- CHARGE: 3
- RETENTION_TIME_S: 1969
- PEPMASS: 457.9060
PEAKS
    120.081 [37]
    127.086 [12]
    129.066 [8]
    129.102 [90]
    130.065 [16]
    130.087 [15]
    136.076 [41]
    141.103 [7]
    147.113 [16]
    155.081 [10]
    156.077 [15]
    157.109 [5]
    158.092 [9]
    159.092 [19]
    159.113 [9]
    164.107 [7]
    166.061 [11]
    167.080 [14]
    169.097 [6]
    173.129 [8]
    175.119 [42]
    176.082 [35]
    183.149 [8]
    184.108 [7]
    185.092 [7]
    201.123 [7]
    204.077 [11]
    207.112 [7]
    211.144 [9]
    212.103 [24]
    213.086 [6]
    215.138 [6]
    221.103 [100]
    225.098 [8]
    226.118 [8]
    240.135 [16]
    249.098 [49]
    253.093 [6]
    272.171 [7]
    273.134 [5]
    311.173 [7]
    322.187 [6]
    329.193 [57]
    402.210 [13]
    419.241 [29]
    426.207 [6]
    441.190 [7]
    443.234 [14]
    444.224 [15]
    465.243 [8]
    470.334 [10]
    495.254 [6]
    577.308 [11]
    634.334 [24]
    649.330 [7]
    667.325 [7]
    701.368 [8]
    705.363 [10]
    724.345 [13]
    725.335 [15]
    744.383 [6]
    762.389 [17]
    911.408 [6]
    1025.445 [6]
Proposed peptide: EKAPSPGAGGTPFR - 99%
Bond coverage: 7 of 13 | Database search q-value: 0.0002
Fragment ions: 120.081: imm F, 157.109: y(1)-H2O, 158.092: y(1)-NH3, 175.119: y(1), 226.118: int PGA, 240.135: b(2)-H2O, 311.173: b(3)-H2O, 322.187: y(2), 402.210: y(3)-NH3, 419.241: y(3), 495.254: b(5)-H2O, 577.308: y(5), 634.334: y(6), 649.330: b(7)-H2O, 705.363: y(7), 744.383: y(8)-H2O, 762.389: y(8)

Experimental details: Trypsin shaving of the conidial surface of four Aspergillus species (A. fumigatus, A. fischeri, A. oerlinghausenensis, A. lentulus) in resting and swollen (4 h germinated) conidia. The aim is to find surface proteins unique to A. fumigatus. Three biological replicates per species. Experimental condition: material: conidial surface peptides (trypsin shaving); medium: potato dextrose agar. Protein digestion was performed with trypsin. The peptides were measured on Q Exactive HF.